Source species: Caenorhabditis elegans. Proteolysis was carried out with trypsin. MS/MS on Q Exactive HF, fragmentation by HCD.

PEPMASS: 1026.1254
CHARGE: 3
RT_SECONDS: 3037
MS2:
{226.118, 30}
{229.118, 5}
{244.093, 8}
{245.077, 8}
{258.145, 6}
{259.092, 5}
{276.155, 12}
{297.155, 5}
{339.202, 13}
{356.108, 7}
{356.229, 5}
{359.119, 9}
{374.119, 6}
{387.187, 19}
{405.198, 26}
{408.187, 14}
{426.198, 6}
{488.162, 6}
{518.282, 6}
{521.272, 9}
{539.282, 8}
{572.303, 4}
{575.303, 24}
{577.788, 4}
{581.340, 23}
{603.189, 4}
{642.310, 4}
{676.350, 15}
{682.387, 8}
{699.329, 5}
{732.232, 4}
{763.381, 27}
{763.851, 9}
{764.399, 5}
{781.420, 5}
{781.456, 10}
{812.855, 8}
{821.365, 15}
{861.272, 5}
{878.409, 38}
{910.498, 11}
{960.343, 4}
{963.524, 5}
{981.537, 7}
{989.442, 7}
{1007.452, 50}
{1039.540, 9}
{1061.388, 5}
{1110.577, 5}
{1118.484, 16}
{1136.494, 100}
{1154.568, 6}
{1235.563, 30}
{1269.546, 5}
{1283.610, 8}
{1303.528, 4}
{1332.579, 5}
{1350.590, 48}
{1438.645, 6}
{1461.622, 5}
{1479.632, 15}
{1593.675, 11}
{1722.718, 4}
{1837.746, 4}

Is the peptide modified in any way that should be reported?
Yes (a diglycine remnant of ubiquitin on K6).

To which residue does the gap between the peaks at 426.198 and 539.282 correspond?
They sit 113.084 apart, and that matches leucine or isoleucine (L/I) (residue mass 113.084).

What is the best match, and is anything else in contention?
EAPQLK[GG]TVEEDENEDVEEDSTGIEEK
Reliability: 0.99

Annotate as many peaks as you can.
y(2) +EK 276.155; y(3) +E 405.198; y(4) +I 518.282; y(5) +G 575.303; y(6) +T 676.350; y(7) +S 763.381; y(8) +D 878.409; y(9) +E 1007.452; y(10) +E 1136.494; y(11) +V 1235.563; y(12) +D 1350.590; y(13) +E 1479.632; y(14) +N 1593.675; y(15) +E 1722.718; y(16) +D 1837.746; y(21)++ 1269.546; y(24)++ +PQL 1438.645; b(4) 426.198; b(5) +L 539.282; b(6) +K[GG] 781.420; b(8) +TV 981.537; b(9) +E 1110.577; y(2)-H2O 258.145; y(3)-H2O 387.187; y(9)-H2O 989.442; y(10)-H2O 1118.484; y(12)-H2O 1332.579; y(13)-H2O 1461.622; b(4)-H2O 408.187; b(5)-H2O 521.272; b(6)-NH3 764.399; b(8)-H2O 963.524; internal PQ 226.118; internal VE 229.118; internal EN 244.093; internal ED 245.077; internal EE 259.092; internal APQ 297.155; internal PQL 339.202; internal EED-H2O 356.108; internal LK[GG] 356.229; internal DEN 359.119; internal EED 374.119; internal EDEN 488.162; internal K[GG]TVE 572.303; internal PQLK[GG] 581.340; internal PQLK[GG]T 682.387; internal PQLK[GG]TV 781.456

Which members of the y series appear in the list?
y2, y3, y4, y5, y6, y7, y8, y9, y10, y11, y12, y13, y14, y15, y16, y21 and y24.

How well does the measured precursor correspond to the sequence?
Compared with the calculated m/z (1026.1249), the error amounts to +0.5 ppm.